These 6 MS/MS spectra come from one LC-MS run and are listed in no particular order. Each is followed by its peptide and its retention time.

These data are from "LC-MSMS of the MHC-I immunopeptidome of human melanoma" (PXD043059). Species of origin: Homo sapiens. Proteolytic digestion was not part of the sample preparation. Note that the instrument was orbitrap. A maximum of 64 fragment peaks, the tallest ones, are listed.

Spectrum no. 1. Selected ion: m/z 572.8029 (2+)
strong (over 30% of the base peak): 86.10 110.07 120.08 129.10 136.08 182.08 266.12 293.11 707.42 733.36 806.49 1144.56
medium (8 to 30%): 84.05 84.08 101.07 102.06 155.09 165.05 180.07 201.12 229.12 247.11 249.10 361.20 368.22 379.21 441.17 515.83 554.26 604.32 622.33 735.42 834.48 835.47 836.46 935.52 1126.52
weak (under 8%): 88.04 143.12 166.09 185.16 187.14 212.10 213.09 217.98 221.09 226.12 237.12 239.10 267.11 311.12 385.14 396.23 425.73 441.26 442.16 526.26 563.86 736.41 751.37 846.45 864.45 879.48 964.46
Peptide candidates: {"HQLKDIVEY": "99%"}
What each peak is: 84.05 = immonium E-H2O; 84.08 = immonium K-NH3; 86.10 = immonium L/I; 88.04 = immonium D; 101.07 = immonium Q; 102.06 = immonium E; 110.07 = immonium H; 136.08 = immonium Y; 182.08 = y1; 201.12 = int(DI-CO); 229.12 = int(DI); 249.10 = b2-NH3; 266.12 = b2; 293.11 = y2-H2O; 311.12 = y2; 361.20 = b3-H2O; 368.22 = b6(2+); 379.21 = b3; 604.32 = b5-H2O; 622.33 = b5; 707.42 = a6; 735.42 = b6; 806.49 = a7; 834.48 = b7; 879.48 = y7
Recorded at 57.3 min

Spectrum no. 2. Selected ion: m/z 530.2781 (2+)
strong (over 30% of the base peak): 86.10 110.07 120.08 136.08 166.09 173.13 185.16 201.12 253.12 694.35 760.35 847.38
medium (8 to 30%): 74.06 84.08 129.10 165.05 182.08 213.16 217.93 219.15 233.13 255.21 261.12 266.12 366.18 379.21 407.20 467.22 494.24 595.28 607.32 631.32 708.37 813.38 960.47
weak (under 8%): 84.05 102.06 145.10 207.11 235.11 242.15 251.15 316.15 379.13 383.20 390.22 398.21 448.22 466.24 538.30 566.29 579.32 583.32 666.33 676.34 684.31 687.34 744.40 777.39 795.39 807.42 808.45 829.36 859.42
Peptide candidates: {"VTDIHQLSF": "99%"}
What each peak is: 74.06 = immonium T; 84.05 = immonium Q-NH3; 86.10 = immonium L/I; 110.07 = immonium H; 120.08 = immonium F; 166.09 = y1; 173.13 = a2; 201.12 = b2; 235.11 = y2-H2O; 242.15 = int(QL); 251.15 = int(IH); 253.12 = y2; 266.12 = int(HQ); 316.15 = b3; 366.18 = int(DIH); 379.21 = int(IHQ); 466.24 = int(HQLS); 467.22 = int(TDIH); 494.24 = int(DIHQ); 538.30 = a5; 566.29 = b5; 631.32 = y5; 676.34 = b6-H2O; 694.35 = b6; 744.40 = y6; 807.42 = b7; 859.42 = y7; 960.47 = y8
Recorded at 73.0 min

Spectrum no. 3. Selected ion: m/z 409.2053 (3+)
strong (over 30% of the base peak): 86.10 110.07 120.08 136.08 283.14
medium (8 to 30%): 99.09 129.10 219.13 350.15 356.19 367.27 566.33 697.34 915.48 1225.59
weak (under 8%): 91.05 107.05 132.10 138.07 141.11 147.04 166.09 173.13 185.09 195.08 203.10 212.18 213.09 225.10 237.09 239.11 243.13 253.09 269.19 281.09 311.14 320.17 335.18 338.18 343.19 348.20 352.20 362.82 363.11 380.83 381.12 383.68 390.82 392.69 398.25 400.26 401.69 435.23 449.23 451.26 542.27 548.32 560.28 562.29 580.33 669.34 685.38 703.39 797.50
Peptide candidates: {"YFPDHPLHSI": "99%"}
What each peak is: 86.10 = immonium L/I; 110.07 = immonium H; 120.08 = immonium F; 132.10 = y1; 136.08 = immonium Y; 185.09 = int(PD-CO); 213.09 = int(PD); 219.13 = y2; 225.10 = int(HS); 253.09 = int(DH); 283.14 = a2; 311.14 = b2; 338.18 = y3-H2O; 343.19 = y6-H2O(2+); 348.20 = int(HPL); 350.15 = int(PDH); 352.20 = y6(2+); 356.19 = y3; 435.23 = int(PLHS); 449.23 = y8-H2O(2+); 451.26 = y4-H2O; 548.32 = y5-H2O; 560.28 = int(PDHPL); 566.33 = y5; 685.38 = y6-H2O; 697.34 = int(PDHPLH); 703.39 = y6; 1225.59 = prec
Recorded at 62.8 min

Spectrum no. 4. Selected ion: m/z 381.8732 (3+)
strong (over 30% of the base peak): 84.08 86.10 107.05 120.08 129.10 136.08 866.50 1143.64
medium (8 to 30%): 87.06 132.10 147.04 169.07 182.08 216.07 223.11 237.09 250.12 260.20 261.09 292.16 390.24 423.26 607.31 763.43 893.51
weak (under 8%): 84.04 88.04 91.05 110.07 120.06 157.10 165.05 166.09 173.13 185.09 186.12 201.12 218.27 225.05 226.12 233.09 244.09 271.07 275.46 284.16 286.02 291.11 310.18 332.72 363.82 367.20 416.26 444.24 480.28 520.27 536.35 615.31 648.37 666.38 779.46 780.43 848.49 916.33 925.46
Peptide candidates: {"NYSDKLYKL": "99%"}
What each peak is: 84.08 = immonium K-NH3; 86.10 = immonium L/I; 87.06 = a1; 88.04 = immonium D; 132.10 = y1; 136.08 = immonium Y; 250.12 = a2; 260.20 = y2; 261.09 = b2-NH3; 332.72 = y5(2+); 390.24 = y6(2+); 423.26 = y3; 444.24 = int(SDKL); 520.27 = int(DKLY); 536.35 = y4; 779.46 = y6; 848.49 = y7-H2O; 866.50 = y7
Recorded at 57.6 min

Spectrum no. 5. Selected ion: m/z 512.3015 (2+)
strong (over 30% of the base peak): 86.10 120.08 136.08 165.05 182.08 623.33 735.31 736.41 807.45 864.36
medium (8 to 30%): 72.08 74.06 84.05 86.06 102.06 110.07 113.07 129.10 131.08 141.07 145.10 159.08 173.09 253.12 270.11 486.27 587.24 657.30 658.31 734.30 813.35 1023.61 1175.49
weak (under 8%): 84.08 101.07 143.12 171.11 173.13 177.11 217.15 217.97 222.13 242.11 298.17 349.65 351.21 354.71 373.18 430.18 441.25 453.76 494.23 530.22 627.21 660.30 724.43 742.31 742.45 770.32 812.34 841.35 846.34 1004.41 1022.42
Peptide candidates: {"RTDLHLAVV": "98%"}
What each peak is: 74.06 = immonium T; 86.10 = immonium L/I; 110.07 = immonium H; 217.15 = y2; 373.18 = b3; 453.76 = b8(2+); 486.27 = b4; 623.33 = b5; 736.41 = b6; 807.45 = b7
Recorded at 64.4 min

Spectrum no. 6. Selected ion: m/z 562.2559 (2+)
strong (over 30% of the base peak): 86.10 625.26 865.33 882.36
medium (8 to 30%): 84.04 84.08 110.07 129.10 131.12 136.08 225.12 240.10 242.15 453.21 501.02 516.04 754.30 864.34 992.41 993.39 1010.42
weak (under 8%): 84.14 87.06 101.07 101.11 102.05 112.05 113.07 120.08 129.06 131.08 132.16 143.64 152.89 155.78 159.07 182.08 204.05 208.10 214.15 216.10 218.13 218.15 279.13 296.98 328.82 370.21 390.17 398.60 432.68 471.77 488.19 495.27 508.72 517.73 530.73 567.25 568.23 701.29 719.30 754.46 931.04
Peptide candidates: {"IQQEGDRDY": "99%"}
What each peak is: 84.04 = immonium E-H2O; 86.10 = immonium L/I; 101.07 = immonium Q; 102.05 = immonium E; 136.08 = immonium Y; 182.08 = y1; 214.15 = a2; 225.12 = b2-NH3; 242.15 = b2; 370.21 = b3; 432.68 = y7-H2O(2+); 453.21 = y3; 568.23 = y4; 625.26 = y5; 754.30 = y6; 864.34 = y7-H2O; 865.33 = y7-NH3; 882.36 = y7; 992.41 = y8-H2O; 993.39 = y8-NH3; 1010.42 = y8
Recorded at 29.3 min